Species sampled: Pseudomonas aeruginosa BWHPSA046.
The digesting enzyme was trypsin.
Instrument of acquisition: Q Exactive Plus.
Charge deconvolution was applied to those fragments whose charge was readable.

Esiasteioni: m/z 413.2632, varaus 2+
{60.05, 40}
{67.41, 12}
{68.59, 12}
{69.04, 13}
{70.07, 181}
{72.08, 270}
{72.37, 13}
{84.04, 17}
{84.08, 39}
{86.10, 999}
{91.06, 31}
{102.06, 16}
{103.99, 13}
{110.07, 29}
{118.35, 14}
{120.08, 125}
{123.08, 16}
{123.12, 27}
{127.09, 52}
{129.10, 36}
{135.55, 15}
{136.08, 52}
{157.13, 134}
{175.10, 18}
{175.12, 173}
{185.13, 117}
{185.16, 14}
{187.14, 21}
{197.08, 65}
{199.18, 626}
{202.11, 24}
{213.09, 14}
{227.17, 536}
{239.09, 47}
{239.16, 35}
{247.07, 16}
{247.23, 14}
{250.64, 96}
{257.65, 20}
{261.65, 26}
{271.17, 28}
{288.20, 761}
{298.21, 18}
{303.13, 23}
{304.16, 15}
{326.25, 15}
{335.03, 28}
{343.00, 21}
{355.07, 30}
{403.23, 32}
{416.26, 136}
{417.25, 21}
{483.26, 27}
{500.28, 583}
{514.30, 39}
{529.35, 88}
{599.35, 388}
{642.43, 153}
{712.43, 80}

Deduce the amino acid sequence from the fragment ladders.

The precursor at m/z 413.2632, charge 2+, has a neutral mass of 824.512 Da.

Here is the y series, read from the C-terminus and starting from water plus a proton (19.018):
y1 175.12: +156.10 = R
y2 288.20: +113.08 = L/I
y3 403.23: +115.03 = D
y4 500.28: +97.05 = P
y5 599.35: +99.07 = V
y6 712.43: +113.08 = L/I
Last y ion to MH+: 113.09 = L/I

The b ions, taken from the N-terminus, build up from a proton (1.007):
b2 227.17: +226.16 = perhaps L/I + L/I
b3 326.25: +99.08 = V

So the match is LLVPDLR, and its mass works out to 824.512 Da. Note that the steps do not separate L from I.

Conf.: 90%
Other contenders: ILVPDIR (confidence 10%)
Fragment ions, taking the likeliest candidate:
y1	175.12
y2	288.20
y3	403.23
y4	500.28
y4++	250.64
y5	599.35
y6	712.43
b2	227.17
b3	326.25
y2-NH3	271.17
y4-NH3	483.26
a2	199.18
int(PD)	213.09
imm P	70.07
imm V	72.08
imm L/I	86.10